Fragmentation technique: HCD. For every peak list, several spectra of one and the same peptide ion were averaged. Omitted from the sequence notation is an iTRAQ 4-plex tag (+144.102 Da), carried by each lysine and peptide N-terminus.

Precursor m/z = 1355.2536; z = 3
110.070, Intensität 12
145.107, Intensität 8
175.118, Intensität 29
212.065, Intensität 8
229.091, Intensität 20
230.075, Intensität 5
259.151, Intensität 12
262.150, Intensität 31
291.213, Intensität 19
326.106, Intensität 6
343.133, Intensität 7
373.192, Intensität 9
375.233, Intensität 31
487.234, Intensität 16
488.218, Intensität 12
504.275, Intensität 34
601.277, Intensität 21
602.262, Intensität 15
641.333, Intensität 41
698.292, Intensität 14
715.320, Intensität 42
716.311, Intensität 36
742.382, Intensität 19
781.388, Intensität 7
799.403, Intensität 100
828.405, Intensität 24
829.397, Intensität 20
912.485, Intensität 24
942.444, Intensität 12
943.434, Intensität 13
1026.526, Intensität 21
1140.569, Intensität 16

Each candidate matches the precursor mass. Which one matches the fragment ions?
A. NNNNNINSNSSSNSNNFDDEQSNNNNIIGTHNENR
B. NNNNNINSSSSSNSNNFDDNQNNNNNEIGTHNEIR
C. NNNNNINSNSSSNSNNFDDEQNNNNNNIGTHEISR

Pick C, NNNNNINSNSSSNSNNFDDEQNNNNNNIGTHEISR. b and y ions matched: 9 for A, 8 for B and 17 for C.

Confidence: secure
Explained peaks: imm. H 110.070, intact tag 145.107, y1 175.118, internal NN 229.091, b1 259.151, y2 262.150, internal NNN 343.133, b2 373.192, y3 375.233, b3 487.234, y4 504.275, b4 601.277, y5 641.333, b5-NH3 698.292, b5 715.320, y6 742.382, y7-H2O 781.388, y7 799.403, b6 828.405, b6 13C 829.397, y8 912.485, b7 942.444, b7 13C 943.434, y9 1026.526, y10 1140.569